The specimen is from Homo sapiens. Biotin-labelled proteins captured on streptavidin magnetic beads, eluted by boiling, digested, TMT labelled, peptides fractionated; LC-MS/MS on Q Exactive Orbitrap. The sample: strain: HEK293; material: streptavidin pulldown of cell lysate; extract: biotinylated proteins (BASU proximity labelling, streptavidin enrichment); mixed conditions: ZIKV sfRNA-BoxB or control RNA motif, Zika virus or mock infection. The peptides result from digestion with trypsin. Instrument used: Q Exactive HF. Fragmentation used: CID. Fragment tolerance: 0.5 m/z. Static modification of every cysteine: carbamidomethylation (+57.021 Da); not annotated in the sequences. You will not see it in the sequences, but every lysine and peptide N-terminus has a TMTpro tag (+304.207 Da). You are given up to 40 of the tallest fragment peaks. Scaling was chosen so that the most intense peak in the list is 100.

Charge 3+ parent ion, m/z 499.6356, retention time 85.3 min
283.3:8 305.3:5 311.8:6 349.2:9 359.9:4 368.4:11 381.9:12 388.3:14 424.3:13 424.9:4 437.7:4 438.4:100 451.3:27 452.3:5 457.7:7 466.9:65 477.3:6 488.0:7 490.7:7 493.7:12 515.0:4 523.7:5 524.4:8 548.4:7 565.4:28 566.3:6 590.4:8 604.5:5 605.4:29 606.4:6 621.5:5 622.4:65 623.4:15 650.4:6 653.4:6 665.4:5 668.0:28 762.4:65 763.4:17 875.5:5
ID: TALGDIGNK [99%]
PTMs: only the fixed ones
Molecular formula: C53[13C]14H115N13[15N]4O20
Theoretical neutral mass: 1495.8855 Da
Error: -0.4 ppm
Cleavages seen: 6 of 8
From protein: G2/mitotic-specific cyclin-B1 (CCNB1, P14635)
Position in protein: 43-51
Organism: Homo sapiens
Explained peaks:
283.3 8 y2(2+)
305.3 5 n/a
311.8 6 y3(2+)
349.2 9 n/a
359.9 4 n/a
368.4 11 y4(2+)
381.9 12 b5(2+)
388.3 14 n/a
424.3 13 n/a
424.9 4 n/a
437.7 4 n/a
438.4 100 b6(2+)
451.3 27 y1
452.3 5 y1 13C
457.7 7 n/a
466.9 65 b7(2+)
477.3 6 b2
488.0 7 n/a
490.7 7 n/a
493.7 12 prec-H2O(3+)
515.0 4 n/a
523.7 5 n/a
524.4 8 n/a
548.4 7 y2-NH3
565.4 28 y2
566.3 6 y2 13C
590.4 8 b3
604.5 5 y3-H2O
605.4 29 y3-NH3
606.4 6 y3-NH3 13C
621.5 5 n/a
622.4 65 y3
623.4 15 y3 13C
650.4 6 n/a
653.4 6 n/a
665.4 5 n/a
668.0 28 n/a
762.4 65 b5
763.4 17 b5 13C
875.5 5 b6